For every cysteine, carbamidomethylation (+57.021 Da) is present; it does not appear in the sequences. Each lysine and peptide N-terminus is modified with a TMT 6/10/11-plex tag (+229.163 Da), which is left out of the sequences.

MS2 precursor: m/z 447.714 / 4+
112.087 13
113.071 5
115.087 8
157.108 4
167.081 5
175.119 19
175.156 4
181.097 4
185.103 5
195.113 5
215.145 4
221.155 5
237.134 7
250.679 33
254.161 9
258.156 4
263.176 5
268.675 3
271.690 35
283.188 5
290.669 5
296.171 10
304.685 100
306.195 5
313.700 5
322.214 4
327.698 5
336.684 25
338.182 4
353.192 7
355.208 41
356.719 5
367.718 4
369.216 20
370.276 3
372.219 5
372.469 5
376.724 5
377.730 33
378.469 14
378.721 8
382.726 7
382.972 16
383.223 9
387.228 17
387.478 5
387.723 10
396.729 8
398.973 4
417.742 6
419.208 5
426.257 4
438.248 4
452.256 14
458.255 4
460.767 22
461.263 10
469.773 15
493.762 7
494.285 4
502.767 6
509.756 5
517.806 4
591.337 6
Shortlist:
1. RRET[Phospho]PS[Phospho]PRPM[Oxidation]R - 0.99
Elemental formula: C64[13C]4H121N24[15N]O25P2S; Calculated mass: 1786.8266 Da; Organism: Homo sapiens; Order not fixed by the main ion series: R1-R2, E3-S6, P7-R8, P9-M10
Annotated peaks: R-NH3 immonium 112.087 | y1-H2O+ 157.108 | y1+ 175.119 | y2-CH4SO+ 258.156 | b2-NH3++ 263.176 | b2++ 271.690 | y5-CH4SO++ 304.685 | b3-NH3++ 327.698 | y5++ 336.684 | y3-CH4SO+ 355.208 | b4-H3PO4++ 377.730 | y3+ 419.208 | b5-H3PO4++ 426.257 | b6-H3PO4++ 509.756

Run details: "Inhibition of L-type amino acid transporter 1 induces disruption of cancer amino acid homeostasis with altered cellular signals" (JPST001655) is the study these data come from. Organism: Homo sapiens. Conditions of this sample: material: biliary tract cancer cells; strain: KKU-100; time: 30 min; extract: Fe(III)-IMAC phosphopeptide enrichment. Proteins were subjected to digestion with trypsin. The spectra were recorded on Q Exactive.